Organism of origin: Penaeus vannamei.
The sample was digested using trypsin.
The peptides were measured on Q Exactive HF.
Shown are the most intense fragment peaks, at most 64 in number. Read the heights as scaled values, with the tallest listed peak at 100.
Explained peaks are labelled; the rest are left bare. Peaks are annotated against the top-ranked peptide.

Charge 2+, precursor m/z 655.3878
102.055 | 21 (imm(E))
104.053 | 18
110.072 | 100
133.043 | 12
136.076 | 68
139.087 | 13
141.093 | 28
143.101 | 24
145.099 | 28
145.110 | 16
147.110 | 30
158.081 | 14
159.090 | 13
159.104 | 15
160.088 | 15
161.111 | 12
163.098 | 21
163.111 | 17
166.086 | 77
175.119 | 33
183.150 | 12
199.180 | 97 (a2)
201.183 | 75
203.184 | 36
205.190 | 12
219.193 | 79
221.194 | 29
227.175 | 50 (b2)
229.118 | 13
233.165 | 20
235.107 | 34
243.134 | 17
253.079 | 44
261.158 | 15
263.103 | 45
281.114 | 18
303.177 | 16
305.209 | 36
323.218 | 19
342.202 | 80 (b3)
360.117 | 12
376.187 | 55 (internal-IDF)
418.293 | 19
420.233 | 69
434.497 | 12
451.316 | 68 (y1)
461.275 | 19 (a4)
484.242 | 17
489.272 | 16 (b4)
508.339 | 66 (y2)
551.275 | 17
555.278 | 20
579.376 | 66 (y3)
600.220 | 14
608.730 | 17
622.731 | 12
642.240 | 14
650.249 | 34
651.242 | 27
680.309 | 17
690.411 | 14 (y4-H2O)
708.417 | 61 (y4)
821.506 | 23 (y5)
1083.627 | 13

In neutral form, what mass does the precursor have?
1308.761 Da, which is the difference m/z − 1.00728 multiplied by 2.

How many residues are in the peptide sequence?
It contains 9 residues.

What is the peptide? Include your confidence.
{"LIDFLEAGK[+304.2054]": 0.99}

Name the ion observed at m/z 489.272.
m/z 489.272 is labelled b4, which refers to the first 4 residues (LIDF), charge 1+.

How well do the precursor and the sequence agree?
The calculated m/z comes out at 655.3871, for an error of +1.1 ppm.

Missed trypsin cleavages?
It has none.